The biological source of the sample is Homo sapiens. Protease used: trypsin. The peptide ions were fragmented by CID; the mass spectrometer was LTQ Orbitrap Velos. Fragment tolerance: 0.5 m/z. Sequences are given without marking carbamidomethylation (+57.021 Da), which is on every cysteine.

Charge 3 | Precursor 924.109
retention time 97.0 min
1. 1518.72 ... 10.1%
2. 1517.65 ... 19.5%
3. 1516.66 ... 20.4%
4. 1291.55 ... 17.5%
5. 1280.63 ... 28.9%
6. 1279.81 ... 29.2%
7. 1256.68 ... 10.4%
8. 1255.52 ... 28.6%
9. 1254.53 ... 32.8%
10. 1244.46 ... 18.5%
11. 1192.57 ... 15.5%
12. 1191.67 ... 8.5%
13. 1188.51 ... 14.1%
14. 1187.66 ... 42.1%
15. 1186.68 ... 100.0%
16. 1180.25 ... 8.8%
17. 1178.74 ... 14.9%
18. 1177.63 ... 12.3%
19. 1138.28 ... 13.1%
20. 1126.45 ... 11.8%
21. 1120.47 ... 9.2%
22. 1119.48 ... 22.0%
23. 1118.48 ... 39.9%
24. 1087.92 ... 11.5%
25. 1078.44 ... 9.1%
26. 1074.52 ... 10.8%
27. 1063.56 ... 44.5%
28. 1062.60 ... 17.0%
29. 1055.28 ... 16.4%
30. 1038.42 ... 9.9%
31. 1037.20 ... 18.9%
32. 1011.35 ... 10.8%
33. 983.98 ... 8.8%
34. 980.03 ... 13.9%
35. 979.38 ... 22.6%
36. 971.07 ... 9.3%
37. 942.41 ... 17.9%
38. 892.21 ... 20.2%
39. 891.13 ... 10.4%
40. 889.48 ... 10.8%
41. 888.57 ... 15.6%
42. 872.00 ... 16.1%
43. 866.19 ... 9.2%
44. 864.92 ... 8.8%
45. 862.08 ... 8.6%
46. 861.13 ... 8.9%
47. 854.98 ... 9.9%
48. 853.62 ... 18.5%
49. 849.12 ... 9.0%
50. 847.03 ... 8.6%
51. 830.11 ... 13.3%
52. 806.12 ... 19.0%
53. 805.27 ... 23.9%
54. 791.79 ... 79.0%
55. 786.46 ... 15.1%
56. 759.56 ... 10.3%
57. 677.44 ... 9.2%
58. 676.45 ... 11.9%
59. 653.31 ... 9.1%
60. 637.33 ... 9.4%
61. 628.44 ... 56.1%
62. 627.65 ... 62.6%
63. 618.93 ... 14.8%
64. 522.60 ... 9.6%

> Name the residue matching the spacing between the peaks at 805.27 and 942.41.
The residue matching the gap of 137.14 is histidine (H), residue mass 137.06.

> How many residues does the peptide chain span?
Residue count: 24.

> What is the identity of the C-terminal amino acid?
R, arginine.

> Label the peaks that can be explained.
805.27: y6+, 942.41: y7+, 861.13: y14++, 979.38: y16++, 1037.20: y17++, 1138.28: y19++, 1186.68: y20++, 791.79: y20+++, 1244.46: y21++, 1279.81: y22++, 627.65: b12++, 1254.53: y10+ or b12+, 1516.66: y12+ or b14+

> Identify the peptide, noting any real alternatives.
VLADPSDDTK[Label:13C(6)15N(2)]GFFDPNTHENLTYR[Label:13C(6)15N(4)]
How sure: very high

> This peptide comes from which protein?
Plectin (PLEC, Q15149), residues 3638 to 3661.

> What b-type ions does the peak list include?
b12.

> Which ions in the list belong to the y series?
y6, y7, y14, y16, y17, y19, y20, y21 and y22.

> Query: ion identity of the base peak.
The annotation at m/z 1186.68 is y20++, which stands for the last 20 residues (PSDDTKGFFDPNTHENLTYR), charge 2+.